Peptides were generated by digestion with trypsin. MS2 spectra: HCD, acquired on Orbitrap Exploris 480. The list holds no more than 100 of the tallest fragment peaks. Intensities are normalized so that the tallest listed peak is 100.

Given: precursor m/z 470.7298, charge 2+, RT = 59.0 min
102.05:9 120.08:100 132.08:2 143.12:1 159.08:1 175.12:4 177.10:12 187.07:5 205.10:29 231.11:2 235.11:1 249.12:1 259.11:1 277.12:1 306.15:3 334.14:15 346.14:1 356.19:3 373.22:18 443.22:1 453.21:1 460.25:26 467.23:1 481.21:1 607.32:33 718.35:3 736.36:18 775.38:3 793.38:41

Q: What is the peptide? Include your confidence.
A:
1. FGEFSPTR, 0.99

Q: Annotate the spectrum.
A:
* 102.05 = immonium E
* 120.08 = immonium F
* 159.08 = internal GE-CO
* 175.12 = y1
* 177.10 = a2
* 187.07 = internal GE
* 205.10 = b2
* 235.11 = internal FS
* 249.12 = internal EF-CO
* 259.11 = internal EF-H2O
* 277.12 = internal EF
* 306.15 = a3
* 334.14 = b3
* 356.19 = y3-NH3
* 373.22 = y3
* 443.22 = y4-NH3
* 453.21 = a4
* 460.25 = y4
* 481.21 = b4
* 607.32 = y5
* 718.35 = y6-H2O
* 736.36 = y6
* 775.38 = y7-H2O
* 793.38 = y7

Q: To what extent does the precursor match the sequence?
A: The expected m/z is 470.7298, making the error 0.0 ppm.